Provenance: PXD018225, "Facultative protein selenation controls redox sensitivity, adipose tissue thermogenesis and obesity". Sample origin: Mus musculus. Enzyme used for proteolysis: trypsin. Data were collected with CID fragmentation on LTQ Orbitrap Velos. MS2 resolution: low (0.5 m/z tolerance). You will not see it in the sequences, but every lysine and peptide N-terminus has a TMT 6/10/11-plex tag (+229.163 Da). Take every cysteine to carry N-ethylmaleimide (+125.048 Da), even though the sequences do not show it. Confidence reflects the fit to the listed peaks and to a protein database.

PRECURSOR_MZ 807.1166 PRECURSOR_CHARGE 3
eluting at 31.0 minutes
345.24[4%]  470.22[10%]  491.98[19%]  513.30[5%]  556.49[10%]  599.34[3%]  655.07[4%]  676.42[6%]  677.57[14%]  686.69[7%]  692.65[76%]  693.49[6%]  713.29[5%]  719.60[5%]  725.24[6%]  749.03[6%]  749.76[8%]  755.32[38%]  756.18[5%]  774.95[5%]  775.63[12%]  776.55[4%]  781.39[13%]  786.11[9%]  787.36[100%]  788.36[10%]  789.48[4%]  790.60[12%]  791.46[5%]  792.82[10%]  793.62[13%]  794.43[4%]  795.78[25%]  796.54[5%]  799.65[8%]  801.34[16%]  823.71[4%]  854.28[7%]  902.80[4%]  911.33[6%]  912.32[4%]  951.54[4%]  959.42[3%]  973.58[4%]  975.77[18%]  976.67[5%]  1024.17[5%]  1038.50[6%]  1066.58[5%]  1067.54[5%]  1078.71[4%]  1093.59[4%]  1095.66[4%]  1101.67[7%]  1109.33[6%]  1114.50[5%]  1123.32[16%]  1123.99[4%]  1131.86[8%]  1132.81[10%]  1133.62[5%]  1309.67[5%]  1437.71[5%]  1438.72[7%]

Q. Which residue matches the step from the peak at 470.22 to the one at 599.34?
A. The residue matching the gap of 129.12 is glutamate (E), residue mass 129.04.

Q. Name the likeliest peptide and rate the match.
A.
* DILLRPELEELRNEHSAR | 0.99

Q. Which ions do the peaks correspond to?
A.
| m/z | ion |
|---|---|
| 470.22 | y4 |
| 599.34 | y5 |
| 713.29 | y6 |
| 491.98 | y8++ |
| 556.49 | y9++ |
| 677.57 | y11++ |
| 790.60 | y13++ |
| 692.65 | y17+++ |
| 345.24 | b1 |
| 1066.58 | b7 |
| 1437.71 | b10 |
| 854.28 | b12++ |
| 975.77 | b14++ |
| 1123.32 | b17++ |
| 1093.59 | y9-H2O |
| 781.39 | y13-H2O++ |
| 801.34 | precursor-H2O+++ |

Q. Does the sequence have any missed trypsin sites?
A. 1 skipped, after R12.

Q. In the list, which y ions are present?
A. y4, y5, y6, y8, y9, y11, y13 and y17.

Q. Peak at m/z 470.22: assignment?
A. The peak at m/z 470.22 is the ion y4, which here means the last 4 residues (HSAR), charge 1+.

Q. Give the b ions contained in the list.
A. b1, b7, b10, b12, b14 and b17.